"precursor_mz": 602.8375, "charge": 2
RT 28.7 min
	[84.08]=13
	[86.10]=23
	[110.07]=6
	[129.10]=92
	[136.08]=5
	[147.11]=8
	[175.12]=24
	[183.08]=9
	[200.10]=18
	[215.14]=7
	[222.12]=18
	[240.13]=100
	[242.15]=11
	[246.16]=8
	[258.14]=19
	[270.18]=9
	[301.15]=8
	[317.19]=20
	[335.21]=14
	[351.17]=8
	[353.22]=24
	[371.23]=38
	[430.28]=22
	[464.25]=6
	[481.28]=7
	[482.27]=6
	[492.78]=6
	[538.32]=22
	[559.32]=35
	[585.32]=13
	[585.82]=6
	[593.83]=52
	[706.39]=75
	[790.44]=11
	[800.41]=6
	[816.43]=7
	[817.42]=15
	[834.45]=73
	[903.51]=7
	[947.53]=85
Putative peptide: EKLQFEIAAR 0.99
Mods: none; Theoretical neutral mass: 1203.6612 Da; Error: -0.6 ppm; Matched intensity: 72%; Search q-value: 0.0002; Source protein: Moesin/ezrin/radixin homolog 1 (PSYICH_LOCUS7310, A0A9P0GAJ8); Observed mass: 1203.660 Da; Order not fixed by the main ion series: none
Ion assignments:
240.13,b2-H2O
947.53,y8
706.39,y6
834.45,y7
593.83,precursor-H2O^2
371.23,b3
559.32,y5
353.22,b3-H2O
175.12,y1
86.10,imm. L/I
538.32,y9^2
430.28,y4
317.19,y3
258.14,b2
817.42,y7-NH3
84.08,imm. K-NH3
242.15,int. LQ
246.16,y2
481.28,b4-H2O
816.43,y7-H2O

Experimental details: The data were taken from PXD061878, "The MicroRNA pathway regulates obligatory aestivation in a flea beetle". Species: Psylliodes chrysocephalus. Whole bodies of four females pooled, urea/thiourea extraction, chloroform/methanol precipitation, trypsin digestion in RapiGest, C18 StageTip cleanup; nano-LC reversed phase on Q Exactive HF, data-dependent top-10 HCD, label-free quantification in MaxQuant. Sample details: material: whole body, adult females (pool of 4). Peptides were produced with trypsin as the protease. MS/MS fragmentation: HCD.